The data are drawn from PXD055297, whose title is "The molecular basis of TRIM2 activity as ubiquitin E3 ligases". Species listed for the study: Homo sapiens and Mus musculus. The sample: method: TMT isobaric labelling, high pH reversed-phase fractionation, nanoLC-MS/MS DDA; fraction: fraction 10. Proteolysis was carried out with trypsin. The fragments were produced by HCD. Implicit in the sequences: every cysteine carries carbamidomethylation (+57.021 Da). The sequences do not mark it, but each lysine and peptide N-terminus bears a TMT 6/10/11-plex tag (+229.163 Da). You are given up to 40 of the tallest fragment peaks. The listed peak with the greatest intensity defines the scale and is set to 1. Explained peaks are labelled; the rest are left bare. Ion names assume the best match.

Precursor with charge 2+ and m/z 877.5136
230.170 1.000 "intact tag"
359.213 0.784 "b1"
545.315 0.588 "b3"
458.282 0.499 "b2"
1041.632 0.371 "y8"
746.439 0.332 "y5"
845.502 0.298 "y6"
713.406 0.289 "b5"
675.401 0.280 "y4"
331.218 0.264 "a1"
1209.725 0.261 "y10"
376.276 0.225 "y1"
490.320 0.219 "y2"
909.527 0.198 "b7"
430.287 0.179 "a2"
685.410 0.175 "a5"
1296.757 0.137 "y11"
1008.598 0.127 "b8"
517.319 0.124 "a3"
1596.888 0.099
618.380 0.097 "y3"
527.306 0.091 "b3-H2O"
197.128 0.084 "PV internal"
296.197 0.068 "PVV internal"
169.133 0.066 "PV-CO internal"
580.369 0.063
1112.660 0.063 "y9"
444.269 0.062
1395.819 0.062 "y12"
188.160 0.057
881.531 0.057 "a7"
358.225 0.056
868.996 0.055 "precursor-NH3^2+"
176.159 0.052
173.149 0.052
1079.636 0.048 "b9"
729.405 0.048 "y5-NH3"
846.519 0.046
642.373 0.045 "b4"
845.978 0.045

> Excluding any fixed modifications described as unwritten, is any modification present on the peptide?
No reportable modification.

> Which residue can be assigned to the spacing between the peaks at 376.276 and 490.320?
Gap of 114.044 observed, consistent with residue mass 114.043 for asparagine (N).

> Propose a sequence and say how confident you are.
#1 EVSPAPVVAGQNK (very high)

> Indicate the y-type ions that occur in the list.
y1, y2, y3, y4, y5, y6, y8, y9, y10, y11 and y12.